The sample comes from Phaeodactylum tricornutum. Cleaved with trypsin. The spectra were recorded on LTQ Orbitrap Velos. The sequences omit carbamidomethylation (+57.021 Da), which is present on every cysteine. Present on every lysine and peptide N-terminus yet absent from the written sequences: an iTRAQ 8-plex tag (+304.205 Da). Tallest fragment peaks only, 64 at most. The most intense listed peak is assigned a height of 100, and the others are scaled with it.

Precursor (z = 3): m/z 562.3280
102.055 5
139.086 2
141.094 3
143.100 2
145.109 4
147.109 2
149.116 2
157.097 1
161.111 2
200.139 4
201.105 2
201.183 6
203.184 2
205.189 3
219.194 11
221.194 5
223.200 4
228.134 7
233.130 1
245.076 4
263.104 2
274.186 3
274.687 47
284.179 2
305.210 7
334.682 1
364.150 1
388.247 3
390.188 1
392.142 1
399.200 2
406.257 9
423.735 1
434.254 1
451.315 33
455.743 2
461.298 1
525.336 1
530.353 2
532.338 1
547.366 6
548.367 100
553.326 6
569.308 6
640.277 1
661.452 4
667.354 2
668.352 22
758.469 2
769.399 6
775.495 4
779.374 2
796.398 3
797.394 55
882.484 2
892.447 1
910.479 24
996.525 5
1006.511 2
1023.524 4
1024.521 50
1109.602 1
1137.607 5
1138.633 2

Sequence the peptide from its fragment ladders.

The uncharged mass of the precursor at m/z 562.3280 (3+) is 1683.962 Da.

y series read C-terminus first; origin at water plus a proton (19.018):
y1 451.315: +432.297 = K(+304.21)
y2 548.367: +97.052 = P
y3 661.452: +113.085 = L/I
y4 775.495: +114.043 = N
From the final y ion to the whole peptide (MH+): 909.47 = a stretch that the mass alone does not identify

From a start of one proton (1.007), the b ions read from the N-terminal end:
b1 406.257: +405.250 = T with the terminal +304.21
b2 553.326: +147.069 = F
b3 668.352: +115.026 = D
b4 797.394: +129.042 = E
b5 910.479: +113.085 = L/I
b6 1024.521: +114.042 = N
b7 1137.607: +113.086 = L/I
The whole peptide (MH+ - H2O) lies 529.35 above the last b ion, matching a mass that would fit K(+304.21) + P

matched_peptide = TFDELNLPK; calculated_mass = 1683.966 Da. These steps cannot tell L from I.

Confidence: 0.99
Assignments:
451.32 y1
548.37 y2
274.69 y2(2+)
661.45 y3
775.50 y4
388.25 y4(2+)
406.26 b1
553.33 b2
668.35 b3
797.39 b4
910.48 b5
1024.52 b6
1137.61 b7
758.47 y4-NH3
1006.51 b6-H2O
525.34 a2
769.40 a4
882.48 a5
996.53 a6
1109.60 a7
200.14 int. LN-CO
228.13 int. LN
245.08 int. DE
392.14 int. FDE
102.06 Imm-E
305.21 cleaved tag